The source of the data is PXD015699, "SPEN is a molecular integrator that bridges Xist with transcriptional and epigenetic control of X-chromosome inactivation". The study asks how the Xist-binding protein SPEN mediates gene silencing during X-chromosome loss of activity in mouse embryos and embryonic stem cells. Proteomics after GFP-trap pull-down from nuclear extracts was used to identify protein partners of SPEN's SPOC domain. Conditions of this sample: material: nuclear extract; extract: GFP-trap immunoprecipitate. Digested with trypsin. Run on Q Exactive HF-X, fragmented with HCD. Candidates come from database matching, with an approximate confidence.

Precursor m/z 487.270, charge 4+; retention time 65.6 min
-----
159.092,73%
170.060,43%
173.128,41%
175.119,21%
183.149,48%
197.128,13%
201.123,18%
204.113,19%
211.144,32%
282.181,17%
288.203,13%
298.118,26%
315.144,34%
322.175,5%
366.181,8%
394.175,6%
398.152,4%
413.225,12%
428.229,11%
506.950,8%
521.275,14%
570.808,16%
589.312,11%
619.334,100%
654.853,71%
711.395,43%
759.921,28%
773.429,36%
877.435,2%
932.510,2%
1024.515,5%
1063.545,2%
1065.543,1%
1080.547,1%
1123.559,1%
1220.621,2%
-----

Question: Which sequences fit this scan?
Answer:
  WQLPLAPVFRPTPHMR - 0.99

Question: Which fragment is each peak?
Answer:
| m/z | ion |
|---|---|
| 159.09 | imm W |
| 175.12 | y(1) |
| 183.15 | int. LP-CO |
| 197.13 | int. PV |
| 211.14 | int. LP |
| 282.18 | int. PLA |
| 298.12 | b(2)-NH3 |
| 315.14 | b(2) |
| 413.23 | y(10)^3 |
| 428.23 | b(3) |
| 506.95 | y(13)^3 |
| 521.28 | y(8)^2 |
| 570.81 | y(9)^2 |
| 619.33 | y(10)^2 |
| 654.85 | y(11)^2 |
| 711.40 | y(12)^2 |
| 759.92 | y(13)^2 |
| 1024.52 | y(8)-NH3 |

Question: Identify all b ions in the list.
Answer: b2 and b3.

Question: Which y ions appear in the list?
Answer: y1, y8, y9, y10, y11, y12 and y13.

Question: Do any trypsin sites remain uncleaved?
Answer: There are none.

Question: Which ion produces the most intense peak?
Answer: m/z: 619.334 | Ion: y(10)^2 | Description: the last 10 residues (PVFRPTPHMR), charge 2+